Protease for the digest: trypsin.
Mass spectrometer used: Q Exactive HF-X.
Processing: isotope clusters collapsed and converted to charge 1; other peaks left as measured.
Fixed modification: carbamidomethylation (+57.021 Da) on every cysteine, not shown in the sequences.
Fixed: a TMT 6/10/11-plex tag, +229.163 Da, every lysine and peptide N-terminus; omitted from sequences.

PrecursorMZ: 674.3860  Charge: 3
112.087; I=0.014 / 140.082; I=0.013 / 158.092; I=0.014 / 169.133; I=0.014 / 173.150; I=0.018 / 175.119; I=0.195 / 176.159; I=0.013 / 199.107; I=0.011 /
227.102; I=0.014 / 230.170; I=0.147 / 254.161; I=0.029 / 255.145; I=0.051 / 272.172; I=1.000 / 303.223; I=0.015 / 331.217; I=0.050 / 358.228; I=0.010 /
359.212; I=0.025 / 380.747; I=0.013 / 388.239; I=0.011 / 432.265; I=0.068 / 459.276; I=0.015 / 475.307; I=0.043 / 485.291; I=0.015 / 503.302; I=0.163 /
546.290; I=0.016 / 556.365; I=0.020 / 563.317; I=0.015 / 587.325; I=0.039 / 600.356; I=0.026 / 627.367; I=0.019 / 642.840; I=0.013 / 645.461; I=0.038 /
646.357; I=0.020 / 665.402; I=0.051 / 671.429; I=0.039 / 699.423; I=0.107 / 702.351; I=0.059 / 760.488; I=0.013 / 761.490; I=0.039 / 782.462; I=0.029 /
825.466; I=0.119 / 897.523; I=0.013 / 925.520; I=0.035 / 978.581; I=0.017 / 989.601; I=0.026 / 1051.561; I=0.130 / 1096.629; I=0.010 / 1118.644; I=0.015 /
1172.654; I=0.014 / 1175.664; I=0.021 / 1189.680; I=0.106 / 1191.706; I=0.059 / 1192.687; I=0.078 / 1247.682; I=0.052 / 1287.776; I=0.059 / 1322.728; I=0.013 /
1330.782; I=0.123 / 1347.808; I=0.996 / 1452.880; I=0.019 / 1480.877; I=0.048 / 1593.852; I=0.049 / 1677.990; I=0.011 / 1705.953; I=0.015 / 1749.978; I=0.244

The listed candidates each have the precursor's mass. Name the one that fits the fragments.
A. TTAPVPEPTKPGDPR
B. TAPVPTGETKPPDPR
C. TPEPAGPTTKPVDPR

Option A, TTAPVPEPTKPGDPR. b and y ions matched: 12 for A, 4 for B and 5 for C.

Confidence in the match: 99%
Ions assigned: 175.119 [y(1)], 272.172 [y(2)], 1096.629 [y(8)], 1322.728 [y(10)], 331.217 [b(1)], 432.265 [b(2)], 503.302 [b(3)], 600.356 [b(4)], 699.423 [b(5)], 925.520 [b(7)], 1480.877 [b(10)], 1749.978 [b(13)], 158.092 [y(1)-NH3], 254.161 [y(2)-H2O], 255.145 [y(2)-NH3], 485.291 [b(3)-H2O], 303.223 [a(1)], 475.307 [a(3)], 671.429 [a(5)], 897.523 [a(7)], 1452.880 [a(10)], 199.107 [internal PT], 227.102 [internal PE], 556.365 [internal PTK], 627.367 [internal KPGD], 782.462 [internal PEPTK], 825.466 [internal PTKPGD], 112.087 [immonium R-NH3], 230.170 [intact tag]